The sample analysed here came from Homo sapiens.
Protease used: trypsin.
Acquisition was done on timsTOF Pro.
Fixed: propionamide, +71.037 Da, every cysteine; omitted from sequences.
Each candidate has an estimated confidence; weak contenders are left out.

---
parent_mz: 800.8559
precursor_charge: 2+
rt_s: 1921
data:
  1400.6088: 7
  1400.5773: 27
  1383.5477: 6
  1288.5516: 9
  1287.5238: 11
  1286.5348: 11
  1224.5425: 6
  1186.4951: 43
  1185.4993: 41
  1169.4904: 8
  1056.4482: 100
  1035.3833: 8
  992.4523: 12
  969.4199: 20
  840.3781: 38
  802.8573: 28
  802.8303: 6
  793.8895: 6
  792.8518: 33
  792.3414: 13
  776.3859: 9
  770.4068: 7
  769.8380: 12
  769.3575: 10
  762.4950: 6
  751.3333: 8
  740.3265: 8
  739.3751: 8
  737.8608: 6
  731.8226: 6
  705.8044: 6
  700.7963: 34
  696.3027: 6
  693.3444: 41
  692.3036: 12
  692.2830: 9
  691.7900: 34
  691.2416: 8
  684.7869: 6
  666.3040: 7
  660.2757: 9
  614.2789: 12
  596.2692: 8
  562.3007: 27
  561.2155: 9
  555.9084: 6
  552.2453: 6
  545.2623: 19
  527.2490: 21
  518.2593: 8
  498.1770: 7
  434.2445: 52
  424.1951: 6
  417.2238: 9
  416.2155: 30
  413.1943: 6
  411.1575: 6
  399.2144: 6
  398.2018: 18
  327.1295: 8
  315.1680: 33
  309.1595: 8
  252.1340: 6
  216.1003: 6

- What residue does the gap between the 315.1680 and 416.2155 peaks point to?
  Subtraction gives 101.0475, which matches the residue mass of threonine (T) (101.0477).

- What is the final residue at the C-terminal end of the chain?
  Lysine, K.

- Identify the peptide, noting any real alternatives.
  TVNTESEM[Oxidation]MQCLK
Estimated probability: 90%
Other candidates: TVNTESEMM[Oxidation]QCLK 5%
The peaks do not settle the modification site.

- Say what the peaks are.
  b3 = 315.1680, b4-H2O = 398.2018, b4 = 416.2155, y3-NH3 = 417.2238, y3 = 434.2445, b5-H2O = 527.2490, b5 = 545.2623, y4 = 562.3007, b6-H2O = 614.2789, y11-H2O 2+ = 691.7900, y11-NH3 2+ = 692.2830, y5 = 693.3444, y11 2+ = 700.7963, precursor-NH3 2+ = 792.3414, y6 = 840.3781, y7 = 969.4199, y8-CH4SO = 992.4523, y8 = 1056.4482, y9 = 1185.4993, y9 isotope = 1186.4951, y10 = 1286.5348, y11-NH3 = 1383.5477, y11 = 1400.5773

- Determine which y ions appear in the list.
  y3, y4, y5, y6, y7, y8, y9, y10 and y11.